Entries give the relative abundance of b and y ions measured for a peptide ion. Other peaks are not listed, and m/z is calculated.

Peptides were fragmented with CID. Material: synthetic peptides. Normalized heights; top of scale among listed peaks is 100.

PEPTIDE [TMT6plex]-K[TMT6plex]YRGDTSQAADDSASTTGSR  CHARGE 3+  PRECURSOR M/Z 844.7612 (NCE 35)
262.151 ... 2.0 [y2+]
420.220 ... 1.0 [y4+]
441.202 ... 1.0 [y9++]
453.800 ... 2.0 [b3++]
482.311 ... 1.0 [b4++]
521.268 ... 1.0 [y5+]
539.824 ... 16.0 [b5++]
587.428 ... 3.0 [b1+]
590.348 ... 2.0 [b6++]
608.300 ... 2.0 [y6+]
633.864 ... 2.0 [b7++]
677.297 ... 2.0 [y14++]
679.337 ... 2.0 [y7+]
697.893 ... 9.0 [b8++]
733.412 ... 5.0 [b9++]
750.491 ... 3.0 [b2+]
766.369 ... 29.0 [y8+]
768.930 ... 7.0 [b10++]
785.335 ... 4.0 [y16++]
813.846 ... 6.0 [y17++]
826.444 ... 100.0 [b11++]
881.396 ... 12.0 [y9+]
883.957 ... 30.0 [b12++]
906.593 ... 1.0 [b3+]
927.473 ... 2.0 [b13++]
962.992 ... 4.0 [b14++]
996.423 ... 3.0 [y10+]
1006.508 ... 1.0 [b15++]
1067.460 ... 3.0 [y11+]
1078.641 ... 1.0 [b5+]
1138.497 ... 3.0 [y12+]
1179.689 ... 5.0 [b6+]
1353.588 ... 1.0 [y14+]
1454.635 ... 5.0 [y15+]

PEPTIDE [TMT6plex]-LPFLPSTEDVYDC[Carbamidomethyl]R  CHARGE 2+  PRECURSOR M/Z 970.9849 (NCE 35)
335.150 ... 52.0 [y2+]
343.254 ... 49.0 [b1+]
440.307 ... 4.0 [b2+]
450.177 ... 3.0 [y3+]
529.216 ... 6.0 [y8++]
587.375 ... 26.0 [b3+]
613.240 ... 5.0 [y4+]
621.259 ... 5.0 [y10++]
677.801 ... 5.0 [y11++]
700.460 ... 60.0 [b4+]
712.308 ... 52.0 [y5+]
751.335 ... 3.0 [y12++]
797.512 ... 6.0 [b5+]
799.861 ... 12.0 [y13++]
827.335 ... 15.0 [y6+]
884.544 ... 13.0 [b6+]
956.378 ... 8.0 [y7+]
985.592 ... 2.0 [b7+]
1057.426 ... 4.0 [y8+]
1114.635 ... 8.0 [b8+]
1144.458 ... 6.0 [y9+]
1229.661 ... 39.0 [b9+]
1241.510 ... 93.0 [y10+]
1328.730 ... 7.0 [b10+]
1354.594 ... 9.0 [y11+]
1491.793 ... 4.0 [b11+]
1501.663 ... 3.0 [y12+]
1598.716 ... 100.0 [y13+]
1606.820 ... 42.0 [b12+]
1766.851 ... 3.0 [b13+]

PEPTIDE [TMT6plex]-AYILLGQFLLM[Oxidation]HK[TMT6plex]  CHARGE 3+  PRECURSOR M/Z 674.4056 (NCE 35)
257.171 ... 18.2 [y2++]
330.689 ... 18.2 [y3++]
376.276 ... 90.9 [y1+]
387.231 ... 9.1 [y4++]
443.773 ... 9.1 [y5++]
513.335 ... 100.0 [y2+]
517.307 ... 18.2 [y6++]
577.355 ... 27.3 [b3+]
609.847 ... 18.2 [y8++]
660.370 ... 54.5 [y3+]
666.389 ... 9.1 [y9++]
690.439 ... 45.4 [b4+]
722.931 ... 9.1 [y10++]
773.454 ... 36.4 [y4+]
803.523 ... 36.4 [b5+]
823.471 ... 27.3 [b12++]
860.544 ... 18.2 [b6+]
886.538 ... 9.1 [y5+]
988.603 ... 54.5 [b7+]
1135.671 ... 27.3 [b8+]
1248.755 ... 18.2 [b9+]

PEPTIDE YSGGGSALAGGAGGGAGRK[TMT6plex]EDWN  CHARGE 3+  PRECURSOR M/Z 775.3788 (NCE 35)
422.167 ... 1.0 [b5+]
509.199 ... 1.0 [b6+]
563.210 ... 1.0 [y4+]
567.299 ... 3.0 [y7++]
580.236 ... 3.0 [b7+]
602.817 ... 2.0 [y8++]
631.328 ... 3.0 [y9++]
659.839 ... 6.0 [y10++]
688.349 ... 12.0 [y11++]
693.320 ... 8.0 [b8+]
702.834 ... 1.0 [b18++]
723.868 ... 6.0 [y12++]
752.379 ... 17.0 [y13++]
764.357 ... 4.0 [b9+]
780.889 ... 14.0 [y14++]
816.408 ... 100.0 [y15++]
821.379 ... 3.0 [b10+]
872.950 ... 45.0 [y16++]
878.400 ... 4.0 [b11+]
908.469 ... 37.0 [y17++]
920.468 ... 1.0 [y5+]
945.985 ... 3.0 [b20++]
949.437 ... 2.0 [b12+]
951.985 ... 22.0 [y18++]
980.495 ... 13.0 [y19++]
1003.498 ... 14.0 [b21++]
1009.006 ... 8.0 [y20++]
1037.517 ... 59.0 [y21++]
1063.480 ... 2.0 [b14+]
1076.569 ... 2.0 [y6+]
1081.033 ... 15.0 [y22++]

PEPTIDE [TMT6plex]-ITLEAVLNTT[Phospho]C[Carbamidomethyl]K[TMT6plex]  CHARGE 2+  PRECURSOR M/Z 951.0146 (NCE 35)
343.254 ... 9.0 [b1+]
376.276 ... 9.0 [y1+]
444.302 ... 7.0 [b2+]
536.306 ... 37.0 [y2+]
557.386 ... 11.0 [b3+]
608.304 ... 2.0 [y8++]
672.825 ... 3.0 [y9++]
686.429 ... 25.0 [b4+]
717.320 ... 9.0 [y3+]
729.367 ... 3.0 [y10++]
757.466 ... 23.0 [b5+]
779.891 ... 4.0 [y11++]
818.368 ... 6.0 [y4+]
856.534 ... 100.0 [b6+]
932.411 ... 37.0 [y5+]
969.618 ... 26.0 [b7+]
1045.495 ... 13.0 [y6+]
1083.661 ... 17.0 [b8+]
1144.563 ... 8.0 [y7+]
1184.709 ... 8.0 [b9+]
1215.601 ... 10.0 [y8+]
1344.643 ... 2.0 [y9+]
1457.727 ... 2.0 [y10+]
1525.753 ... 3.0 [b11+]
1558.775 ... 5.0 [y11+]

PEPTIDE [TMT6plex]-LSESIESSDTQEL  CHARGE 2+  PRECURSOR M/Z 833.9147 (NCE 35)
343.254 ... 9.1 [b1+]
389.203 ... 4.5 [y3+]
490.251 ... 9.1 [y4+]
559.329 ... 13.6 [b3+]
605.278 ... 11.4 [y5+]
646.361 ... 20.5 [b4+]
692.310 ... 18.2 [y6+]
759.445 ... 100.0 [b5+]
779.342 ... 31.8 [y7+]
888.488 ... 40.9 [b6+]
908.384 ... 36.4 [y8+]
975.520 ... 25.0 [b7+]
1021.468 ... 4.5 [y9+]
1062.552 ... 25.0 [b8+]
1108.500 ... 6.8 [y10+]
1177.579 ... 11.4 [b9+]
1237.543 ... 2.3 [y11+]
1278.626 ... 13.6 [b10+]
1324.575 ... 6.8 [y12+]
1406.685 ... 20.5 [b11+]

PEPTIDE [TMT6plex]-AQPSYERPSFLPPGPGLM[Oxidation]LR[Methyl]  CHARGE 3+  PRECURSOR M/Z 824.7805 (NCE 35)
301.207 ... 14.0 [b1+]
302.219 ... 5.0 [y2+]
358.710 ... 1.0 [y6++]
429.266 ... 31.0 [b2+]
435.747 ... 3.0 [y8++]
484.273 ... 19.0 [y9++]
526.319 ... 2.0 [b3+]
531.282 ... 56.0 [b7++]
540.815 ... 2.0 [y10++]
562.338 ... 9.0 [y4+]
579.809 ... 2.0 [b8++]
613.351 ... 8.0 [b4+]
614.350 ... 2.0 [y11++]
619.360 ... 3.0 [y5+]
623.325 ... 7.0 [b9++]
657.866 ... 1.0 [y12++]
696.859 ... 25.0 [b10++]
706.392 ... 3.0 [y13++]
716.412 ... 7.0 [y6+]
753.401 ... 100.0 [b11++]
773.434 ... 8.0 [y7+]
776.414 ... 10.0 [b5+]
784.443 ... 21.0 [y14++]
801.927 ... 23.0 [b12++]
848.964 ... 4.0 [y15++]
850.454 ... 6.0 [b13++]
870.487 ... 14.0 [y8+]
878.965 ... 34.0 [b14++]
905.457 ... 31.0 [b6+]
927.491 ... 2.0 [b15++]
930.495 ... 6.0 [y16++]
956.002 ... 26.0 [b16++]
967.539 ... 40.0 [y9+]
974.011 ... 4.0 [y17++]
1012.544 ... 29.0 [b17++]
1022.538 ... 76.0 [y18++]
1061.558 ... 5.0 [b7+]
1080.623 ... 4.0 [y10+]
1086.062 ... 34.0 [b18++]
1142.604 ... 26.0 [b19++]
1158.610 ... 45.0 [b8+]
1227.692 ... 1.0 [y11+]
1245.642 ... 1.0 [b9+]
1392.711 ... 2.0 [b10+]
1411.777 ... 15.0 [y13+]
1505.795 ... 16.0 [b11+]

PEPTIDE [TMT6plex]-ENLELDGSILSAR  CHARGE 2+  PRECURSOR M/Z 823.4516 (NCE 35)
246.156 ... 1.0 [y2+]
333.188 ... 2.0 [y3+]
359.213 ... 12.0 [b1+]
446.272 ... 4.0 [y4+]
466.264 ... 1.0 [y9++]
473.256 ... 8.0 [b2+]
559.356 ... 2.0 [y5+]
586.340 ... 11.0 [b3+]
587.327 ... 3.0 [y11++]
644.349 ... 3.0 [y12++]
646.388 ... 5.0 [y6+]
703.410 ... 100.0 [y7+]
715.382 ... 28.0 [b4+]
828.466 ... 4.0 [b5+]
931.521 ... 15.0 [y9+]
943.493 ... 79.0 [b6+]
1000.515 ... 3.0 [b7+]
1060.563 ... 11.0 [y10+]
1087.547 ... 4.0 [b8+]
1173.647 ... 6.0 [y11+]
1200.631 ... 6.0 [b9+]
1287.690 ... 11.0 [y12+]
1313.715 ... 5.0 [b10+]
1400.747 ... 3.0 [b11+]
1471.784 ... 7.0 [b12+]

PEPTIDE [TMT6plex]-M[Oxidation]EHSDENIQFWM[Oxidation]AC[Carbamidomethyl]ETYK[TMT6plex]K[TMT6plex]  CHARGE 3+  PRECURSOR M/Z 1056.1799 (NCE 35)
845.366 ... 66.7 [b5+]
974.409 ... 33.3 [b6+]
983.502 ... 66.7 [y11++]
997.645 ... 33.3 [y4+]
1020.926 ... 100.0 [b14++]
1097.065 ... 33.3 [y13++]
1161.587 ... 66.7 [y14++]
1201.536 ... 33.3 [b8+]
1286.718 ... 33.3 [y6+]
1331.146 ... 33.3 [y17++]
1357.755 ... 33.3 [y7+]
1396.132 ... 66.7 [b18++]
1504.790 ... 66.7 [y8+]

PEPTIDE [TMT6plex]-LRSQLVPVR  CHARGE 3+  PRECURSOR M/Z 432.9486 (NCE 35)
175.119 ... 33.0 [y1+]
186.124 ... 4.0 [y3++]
250.181 ... 12.0 [b2++]
274.187 ... 2.0 [y2+]
293.697 ... 5.0 [b3++]
357.727 ... 8.0 [b4++]
371.240 ... 56.0 [y3+]
414.269 ... 35.0 [b5++]
463.803 ... 100.0 [b6++]
470.309 ... 20.0 [y4+]
512.329 ... 92.0 [b7++]
561.863 ... 72.0 [b8++]
583.393 ... 15.0 [y5+]
586.387 ... 7.0 [b3+]
711.451 ... 3.0 [y6+]
798.483 ... 4.0 [y7+]
827.530 ... 3.0 [b5+]
926.598 ... 8.0 [b6+]

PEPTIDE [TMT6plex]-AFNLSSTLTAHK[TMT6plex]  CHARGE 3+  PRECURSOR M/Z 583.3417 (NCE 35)
188.642 ... 1.0 [y1++]
257.171 ... 25.0 [y2++]
292.690 ... 7.0 [y3++]
301.207 ... 4.0 [b1+]
343.213 ... 12.0 [y4++]
376.276 ... 69.0 [y1+]
399.755 ... 6.0 [y5++]
448.276 ... 9.0 [b2+]
450.279 ... 8.0 [y6++]
493.795 ... 6.0 [y7++]
513.335 ... 100.0 [y2+]
537.311 ... 7.0 [y8++]
562.319 ... 41.0 [b3+]
650.875 ... 5.0 [y10++]
675.403 ... 23.0 [b4+]
685.419 ... 53.0 [y4+]
686.875 ... 30.0 [b11++]
724.409 ... 9.0 [y11++]
762.435 ... 19.0 [b5+]
798.503 ... 9.0 [y5+]
849.467 ... 13.0 [b6+]
899.551 ... 3.0 [y6+]
950.514 ... 17.0 [b7+]
986.583 ... 1.0 [y7+]
1063.599 ... 7.0 [b8+]
1164.646 ... 5.0 [b9+]
1235.683 ... 6.0 [b10+]

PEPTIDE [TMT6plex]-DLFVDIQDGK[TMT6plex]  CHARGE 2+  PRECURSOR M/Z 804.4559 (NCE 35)
345.197 ... 22.0 [b1+]
376.276 ... 4.0 [y1+]
433.297 ... 100.0 [y2+]
458.281 ... 19.0 [b2+]
548.324 ... 13.0 [y3+]
605.350 ... 35.0 [b3+]
676.383 ... 23.0 [y4+]
704.418 ... 29.0 [b4+]
789.467 ... 69.0 [y5+]
819.445 ... 84.0 [b5+]
904.494 ... 33.0 [y6+]
932.529 ... 16.0 [b6+]
1003.562 ... 23.0 [y7+]
1060.588 ... 11.0 [b7+]
1150.631 ... 19.0 [y8+]
1175.615 ... 78.0 [b8+]
1232.636 ... 2.0 [b9+]
1263.715 ... 15.0 [y9+]